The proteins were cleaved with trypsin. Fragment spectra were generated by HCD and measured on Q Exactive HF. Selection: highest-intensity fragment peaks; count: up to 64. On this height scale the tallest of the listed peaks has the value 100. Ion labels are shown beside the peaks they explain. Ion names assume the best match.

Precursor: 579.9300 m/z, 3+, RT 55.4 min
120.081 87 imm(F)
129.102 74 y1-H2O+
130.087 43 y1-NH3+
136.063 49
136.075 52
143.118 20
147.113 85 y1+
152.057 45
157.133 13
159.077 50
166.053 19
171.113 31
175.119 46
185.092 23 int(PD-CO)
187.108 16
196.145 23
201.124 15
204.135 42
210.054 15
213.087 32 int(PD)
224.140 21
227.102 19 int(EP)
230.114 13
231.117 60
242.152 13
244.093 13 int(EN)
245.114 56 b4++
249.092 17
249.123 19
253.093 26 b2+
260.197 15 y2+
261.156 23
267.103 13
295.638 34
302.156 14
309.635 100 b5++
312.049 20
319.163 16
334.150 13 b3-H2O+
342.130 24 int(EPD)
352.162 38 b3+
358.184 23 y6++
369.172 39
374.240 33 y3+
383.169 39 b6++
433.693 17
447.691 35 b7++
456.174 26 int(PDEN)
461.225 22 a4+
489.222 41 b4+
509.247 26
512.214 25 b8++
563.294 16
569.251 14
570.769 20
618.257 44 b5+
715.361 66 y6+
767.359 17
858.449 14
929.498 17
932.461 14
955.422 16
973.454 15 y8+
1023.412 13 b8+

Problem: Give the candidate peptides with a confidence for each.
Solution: HDVHEFEEPDENLK
Reliability: secure, 99%

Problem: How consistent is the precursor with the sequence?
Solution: Theory gives m/z 579.9287; the error is then +2.3 ppm.

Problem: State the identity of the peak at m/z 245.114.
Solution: m/z 245.114 is assigned as b4++, that is, the first 4 residues (HDVH), charge 2+.

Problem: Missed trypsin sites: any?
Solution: No, none.